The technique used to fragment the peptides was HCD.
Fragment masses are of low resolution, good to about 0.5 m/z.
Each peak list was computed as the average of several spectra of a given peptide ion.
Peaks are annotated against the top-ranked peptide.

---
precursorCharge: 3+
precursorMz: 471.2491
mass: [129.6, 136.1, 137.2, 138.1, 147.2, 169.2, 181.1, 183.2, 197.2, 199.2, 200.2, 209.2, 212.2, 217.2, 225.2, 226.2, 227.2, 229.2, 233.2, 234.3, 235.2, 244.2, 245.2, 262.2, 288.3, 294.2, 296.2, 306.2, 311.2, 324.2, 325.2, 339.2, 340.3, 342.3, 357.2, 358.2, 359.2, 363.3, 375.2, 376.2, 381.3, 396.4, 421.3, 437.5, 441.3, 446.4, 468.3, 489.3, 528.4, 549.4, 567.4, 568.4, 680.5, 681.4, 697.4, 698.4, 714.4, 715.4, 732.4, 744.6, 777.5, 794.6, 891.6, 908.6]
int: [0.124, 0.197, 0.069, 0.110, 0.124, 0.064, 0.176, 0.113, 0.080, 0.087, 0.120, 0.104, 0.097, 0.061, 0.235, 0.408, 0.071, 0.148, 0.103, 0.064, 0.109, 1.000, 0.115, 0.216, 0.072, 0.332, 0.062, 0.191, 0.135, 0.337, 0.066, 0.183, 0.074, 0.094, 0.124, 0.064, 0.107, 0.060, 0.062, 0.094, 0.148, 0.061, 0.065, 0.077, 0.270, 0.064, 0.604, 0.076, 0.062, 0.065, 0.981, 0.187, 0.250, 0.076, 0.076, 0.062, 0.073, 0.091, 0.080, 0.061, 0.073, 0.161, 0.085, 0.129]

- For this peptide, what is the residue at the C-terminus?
  K, lysine.

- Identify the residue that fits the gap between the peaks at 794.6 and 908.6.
  The residue mass of asparagine (N) is 114.0, which matches the gap of 114.0.

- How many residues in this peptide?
  It contains 12 residues.

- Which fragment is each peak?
  147.2	y1
226.2	y2-H2O or b2-H2O
244.2	y2 or b2
339.2	b3-H2O
357.2	b3
363.3	y3-H2O
381.3	y3
468.3	y4
528.4	y9++
549.4	y5-H2O
567.4	y5
568.4	y5 iso1
680.5	y6
681.4	y6 iso1
714.4	b6-H2O
715.4	b6-NH3
732.4	b6
777.5	y7-NH3
794.6	y7
891.6	y8-NH3
908.6	y8

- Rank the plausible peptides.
  ENLFNNLVSHPK, 0.99

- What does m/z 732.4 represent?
  That's b6 at m/z 732.4, in other words the first 6 residues (ENLFNN), charge 1+.